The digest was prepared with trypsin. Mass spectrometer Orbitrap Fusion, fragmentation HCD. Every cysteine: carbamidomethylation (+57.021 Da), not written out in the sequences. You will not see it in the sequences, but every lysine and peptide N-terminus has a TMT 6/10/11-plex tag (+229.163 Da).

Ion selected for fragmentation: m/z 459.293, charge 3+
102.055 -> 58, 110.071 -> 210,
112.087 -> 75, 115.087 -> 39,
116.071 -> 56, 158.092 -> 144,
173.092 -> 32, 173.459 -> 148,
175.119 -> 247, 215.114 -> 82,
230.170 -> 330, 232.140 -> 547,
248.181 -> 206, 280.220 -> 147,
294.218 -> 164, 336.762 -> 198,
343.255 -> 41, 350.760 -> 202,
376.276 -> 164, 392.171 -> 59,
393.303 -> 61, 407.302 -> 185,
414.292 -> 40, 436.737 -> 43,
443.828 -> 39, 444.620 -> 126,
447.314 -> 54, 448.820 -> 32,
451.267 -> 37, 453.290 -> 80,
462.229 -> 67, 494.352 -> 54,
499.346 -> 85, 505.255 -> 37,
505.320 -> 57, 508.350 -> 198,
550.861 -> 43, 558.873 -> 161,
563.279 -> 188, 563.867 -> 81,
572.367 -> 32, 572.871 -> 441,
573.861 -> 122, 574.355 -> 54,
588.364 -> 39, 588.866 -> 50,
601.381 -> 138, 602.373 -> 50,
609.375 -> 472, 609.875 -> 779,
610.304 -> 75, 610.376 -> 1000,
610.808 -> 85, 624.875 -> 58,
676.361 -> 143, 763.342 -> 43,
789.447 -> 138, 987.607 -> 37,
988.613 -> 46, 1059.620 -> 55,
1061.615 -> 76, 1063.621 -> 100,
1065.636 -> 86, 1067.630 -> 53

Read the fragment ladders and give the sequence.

A neutral mass of 1374.857 Da follows from the precursor at m/z 459.293 with charge 3+.

The y series goes from the C-terminus, and its starting value is water plus a proton (19.018):
y1 175.119: +156.101 = R
y2 232.140: +57.021 = G
y4 462.229: +230.089 = a gap (could be E + T, or M + V, in either order)
y5 563.279: +101.050 = T
y6 676.361: +113.082 = L/I
y7 789.447: +113.086 = L/I
From the end of the y ladder to the whole peptide (MH+): 586.42 = K(+229.16) with the terminal +229.16

Together the steps give KLLT[230.089 Da]GR, with each open stretch written as its mass. Leu and Ile weigh the same, so both are written L.

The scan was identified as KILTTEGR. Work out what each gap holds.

230.089 = TE (calculated 230.090)
Peptide mass: 1374.860 Da (calculated).

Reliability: 99%
Peak annotations: Imm-E 102.055; Imm-R-NH3 112.087; y1-NH3 158.092; y1 175.119; y2-NH3 215.114; cleaved tag 230.170; y2 232.140; b1^2+ 294.218; b2^2+ 350.760; b3^2+ 407.302; b4-H2O^2+ 448.820; precursor-H2O^3+ 453.290; y4 462.229; b5-H2O^2+ 499.346; b5^2+ 508.350; y5 563.279; b6-H2O^2+ 563.867; b6^2+ 572.871; b7^2+ 601.381; y6 676.361; y7 789.447